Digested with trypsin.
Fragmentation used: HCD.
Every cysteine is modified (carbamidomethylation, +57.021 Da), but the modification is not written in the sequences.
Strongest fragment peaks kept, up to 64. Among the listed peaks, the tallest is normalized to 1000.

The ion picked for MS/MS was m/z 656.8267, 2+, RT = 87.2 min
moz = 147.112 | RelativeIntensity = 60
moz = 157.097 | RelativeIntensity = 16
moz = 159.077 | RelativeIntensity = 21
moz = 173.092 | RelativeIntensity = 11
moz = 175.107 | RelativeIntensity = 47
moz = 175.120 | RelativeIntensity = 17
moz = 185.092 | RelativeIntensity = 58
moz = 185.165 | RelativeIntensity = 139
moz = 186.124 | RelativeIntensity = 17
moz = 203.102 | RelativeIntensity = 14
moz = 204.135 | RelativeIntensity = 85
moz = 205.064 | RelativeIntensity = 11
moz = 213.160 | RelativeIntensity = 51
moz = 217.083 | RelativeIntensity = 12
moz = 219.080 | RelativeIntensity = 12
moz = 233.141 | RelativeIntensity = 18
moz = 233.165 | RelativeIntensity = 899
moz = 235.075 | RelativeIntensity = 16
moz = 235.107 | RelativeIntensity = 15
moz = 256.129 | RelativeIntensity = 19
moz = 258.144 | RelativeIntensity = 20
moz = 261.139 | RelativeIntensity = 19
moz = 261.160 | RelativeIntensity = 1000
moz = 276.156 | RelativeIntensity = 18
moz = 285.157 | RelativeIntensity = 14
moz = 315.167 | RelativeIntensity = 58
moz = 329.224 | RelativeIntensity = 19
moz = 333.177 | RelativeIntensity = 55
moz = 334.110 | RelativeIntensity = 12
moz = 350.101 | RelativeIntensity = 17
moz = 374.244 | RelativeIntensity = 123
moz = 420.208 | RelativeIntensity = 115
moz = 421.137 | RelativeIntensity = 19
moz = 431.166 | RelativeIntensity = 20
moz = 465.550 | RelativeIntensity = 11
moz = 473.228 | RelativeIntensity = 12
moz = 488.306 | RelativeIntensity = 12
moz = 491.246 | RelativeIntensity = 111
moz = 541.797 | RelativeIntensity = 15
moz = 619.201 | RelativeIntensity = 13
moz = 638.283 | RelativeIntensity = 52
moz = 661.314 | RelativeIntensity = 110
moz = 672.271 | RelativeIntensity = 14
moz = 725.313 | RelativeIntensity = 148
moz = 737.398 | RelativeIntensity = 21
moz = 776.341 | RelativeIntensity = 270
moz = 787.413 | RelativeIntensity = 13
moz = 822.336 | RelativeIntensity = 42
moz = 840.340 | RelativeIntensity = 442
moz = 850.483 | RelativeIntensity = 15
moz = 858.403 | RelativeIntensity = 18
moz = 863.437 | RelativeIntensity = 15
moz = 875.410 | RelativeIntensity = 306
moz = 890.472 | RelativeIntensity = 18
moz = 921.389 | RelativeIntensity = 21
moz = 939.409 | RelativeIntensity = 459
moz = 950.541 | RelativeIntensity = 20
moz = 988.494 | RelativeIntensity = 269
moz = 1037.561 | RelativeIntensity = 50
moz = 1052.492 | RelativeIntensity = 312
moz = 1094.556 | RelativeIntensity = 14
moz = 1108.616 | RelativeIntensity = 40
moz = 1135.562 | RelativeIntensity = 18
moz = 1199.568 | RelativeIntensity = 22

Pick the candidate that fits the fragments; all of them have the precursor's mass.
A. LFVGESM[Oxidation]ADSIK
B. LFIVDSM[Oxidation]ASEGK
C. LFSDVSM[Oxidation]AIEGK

B, which is LFIVDSM[Oxidation]ASEGK.

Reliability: 0.99
Explained peaks:
147.112: y1
204.135: y2
333.177: y3
420.208: y4
491.246: y5
638.283: y6
725.313: y7
840.340: y8
939.409: y9
1052.492: y10
1199.568: y11
261.160: b2
374.244: b3
186.124: y2-H2O
315.167: y3-H2O
661.314: y7-CH4SO
776.341: y8-CH4SO
822.336: y8-H2O
875.410: y9-CH4SO
988.494: y10-CH4SO
1135.562: y11-CH4SO
233.165: a2
159.077: int. AS
185.165: int. IV-CO
213.160: int. IV
217.083: int. SE
219.080: int. M[Oxidation]A
235.075: int. SM[Oxidation]
350.101: int. DSM[Oxidation]
421.137: int. DSM[Oxidation]A